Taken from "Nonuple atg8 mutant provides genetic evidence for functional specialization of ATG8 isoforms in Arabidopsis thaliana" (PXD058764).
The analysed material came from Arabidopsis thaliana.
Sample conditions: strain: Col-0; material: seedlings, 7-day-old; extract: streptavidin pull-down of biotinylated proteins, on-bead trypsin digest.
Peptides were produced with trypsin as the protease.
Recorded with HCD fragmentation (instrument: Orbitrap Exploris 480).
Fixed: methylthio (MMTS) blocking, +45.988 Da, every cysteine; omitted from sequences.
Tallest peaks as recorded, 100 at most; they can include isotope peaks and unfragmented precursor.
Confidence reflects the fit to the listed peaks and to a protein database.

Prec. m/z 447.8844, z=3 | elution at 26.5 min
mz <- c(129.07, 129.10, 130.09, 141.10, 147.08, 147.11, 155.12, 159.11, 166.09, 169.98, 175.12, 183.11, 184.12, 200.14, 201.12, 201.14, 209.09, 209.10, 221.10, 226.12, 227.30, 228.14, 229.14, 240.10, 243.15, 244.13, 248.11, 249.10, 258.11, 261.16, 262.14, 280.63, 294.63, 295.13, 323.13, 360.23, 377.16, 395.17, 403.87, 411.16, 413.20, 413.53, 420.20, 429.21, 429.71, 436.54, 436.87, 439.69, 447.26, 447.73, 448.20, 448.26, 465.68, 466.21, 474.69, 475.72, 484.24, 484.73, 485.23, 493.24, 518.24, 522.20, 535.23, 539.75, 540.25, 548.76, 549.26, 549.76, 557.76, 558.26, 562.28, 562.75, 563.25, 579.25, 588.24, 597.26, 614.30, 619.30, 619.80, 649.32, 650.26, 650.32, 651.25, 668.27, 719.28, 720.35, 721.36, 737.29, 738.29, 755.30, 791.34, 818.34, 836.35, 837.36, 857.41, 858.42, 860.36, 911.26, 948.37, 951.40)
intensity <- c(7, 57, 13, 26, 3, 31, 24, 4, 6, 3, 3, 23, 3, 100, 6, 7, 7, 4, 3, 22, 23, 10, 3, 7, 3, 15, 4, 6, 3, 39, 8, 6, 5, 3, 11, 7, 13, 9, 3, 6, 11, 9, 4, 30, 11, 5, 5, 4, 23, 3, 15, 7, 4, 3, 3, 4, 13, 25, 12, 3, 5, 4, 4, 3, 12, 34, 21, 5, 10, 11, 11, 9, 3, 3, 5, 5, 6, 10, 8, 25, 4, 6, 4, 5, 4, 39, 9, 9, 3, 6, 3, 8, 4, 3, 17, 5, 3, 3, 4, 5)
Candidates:
#1 NIEQHASDSVNK 99%
PTMs: none | Chemical formula: C54H88N18O22 | Calculated monoisotopic mass: 1340.6321 Da | Backbone bonds with an ion: 10 of 11 | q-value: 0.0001 | Residues the ladder does not order: D8-S9
Peak labels:
ion	m/z
a2	200.14
y1-H2O	129.10
y2	261.16
y7	720.35
y10-H2O 2+	548.76
y1	147.11
y8 2+	429.21
y9-NH3 2+	484.73
y6	649.32
y10-H2O 2+ isotope	549.26
y8	857.41
y2-NH3	244.13
internal EQH-H2O	377.16
y1-NH3	130.09
y9-H2O 2+	484.24
y9-NH3 2+ isotope	485.23
y8 2+ isotope	429.71
y5	562.28
y10 2+ isotope	558.26
y10 2+	557.76
b2	228.14
y7 isotope	721.36
internal EQH	395.17
y3	360.23
internal EQ-H2O	240.10
a2 isotope	201.14
internal HASD	411.16
y6 isotope	650.32
y11 2+	614.30
y10-H2O 2+ 2nd isotope	549.76
y8 isotope	858.42
b8-NH3 2+	439.69
internal HA	209.10
y8-H2O 2+	420.20
y2-H2O	243.15
y9 2+	493.24
b2 isotope	229.14
internal EQHA	466.21
internal EQ	258.11